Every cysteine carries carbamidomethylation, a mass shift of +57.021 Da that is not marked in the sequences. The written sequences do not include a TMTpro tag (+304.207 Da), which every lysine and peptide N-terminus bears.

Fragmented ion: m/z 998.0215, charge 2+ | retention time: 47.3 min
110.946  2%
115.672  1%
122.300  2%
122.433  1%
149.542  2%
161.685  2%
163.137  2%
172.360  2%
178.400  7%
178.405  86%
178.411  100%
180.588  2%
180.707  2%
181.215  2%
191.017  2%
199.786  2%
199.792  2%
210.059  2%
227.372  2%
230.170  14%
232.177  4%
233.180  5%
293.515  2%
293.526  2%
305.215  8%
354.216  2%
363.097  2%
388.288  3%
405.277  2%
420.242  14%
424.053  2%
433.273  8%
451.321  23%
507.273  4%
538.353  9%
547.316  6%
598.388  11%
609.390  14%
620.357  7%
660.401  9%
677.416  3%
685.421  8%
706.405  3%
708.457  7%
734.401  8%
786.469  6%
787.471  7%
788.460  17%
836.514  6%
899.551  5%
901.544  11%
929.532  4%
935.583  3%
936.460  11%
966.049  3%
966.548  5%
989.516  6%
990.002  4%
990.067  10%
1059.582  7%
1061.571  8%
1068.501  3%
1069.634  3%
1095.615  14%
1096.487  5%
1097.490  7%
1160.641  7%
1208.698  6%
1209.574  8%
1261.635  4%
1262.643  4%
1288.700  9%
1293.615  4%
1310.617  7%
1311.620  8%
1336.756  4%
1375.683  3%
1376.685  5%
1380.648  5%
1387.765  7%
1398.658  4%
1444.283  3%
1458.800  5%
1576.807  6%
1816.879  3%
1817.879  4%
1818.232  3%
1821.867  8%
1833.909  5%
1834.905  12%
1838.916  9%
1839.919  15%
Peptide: DSLNSDCLTSFK
Estimated confidence: confident, 99%
Modifications: only the fixed ones | Molecular formula: C73[13C]14H141N17[15N]4O29S | Calculated monoisotopic mass: 1994.0276 Da | Precursor mass error: +0.4 ppm | Matched intensity: 24% | Backbone bonds with an ion: 10 of 11 | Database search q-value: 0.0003 | From protein: Fanconi anemia group B protein (FANCB, Q8NB91) | Position in protein: 347-358 | Protein's organism: Homo sapiens | Measured neutral mass: 1994.028 Da | Residues the ladder does not order: S5-D6
Peaks accounted for:
451.32	y1
598.39	y2
685.42	y3
786.47	y4
899.55	y5
1059.58	y6
1261.64	y8
1375.68	y9
420.24	b1
507.27	b2
620.36	b3
734.40	b4
936.46	b6
1096.49	b7
1209.57	b8
1310.62	b9
706.41	a4
1068.50	a7
989.52	parent-NH3(2+)
363.10	internal SDC
305.22	intact tag
1262.64	y8 13C
1311.62	b9 13C
Likely interfering peptide: QNLQLCVQVASK, charge 2, m/z 998.58; its peaks: y2 538.35, b2 547.32, y3 609.39, b3 660.40, y4 708.46, b4 788.46, y5 836.51, b5 901.54, y6 935.58, b6 1061.57, y7 1095.62, b7 1160.64, y8 1208.70, b8 1288.70, y9 1336.76, b9 1387.77, b10 1458.80

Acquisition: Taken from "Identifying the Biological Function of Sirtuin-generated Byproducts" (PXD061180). Species sampled: Homo sapiens. Enzymatic digestion was performed using trypsin. The spectra come from Orbitrap Fusion Lumos, and fragmentation was by HCD.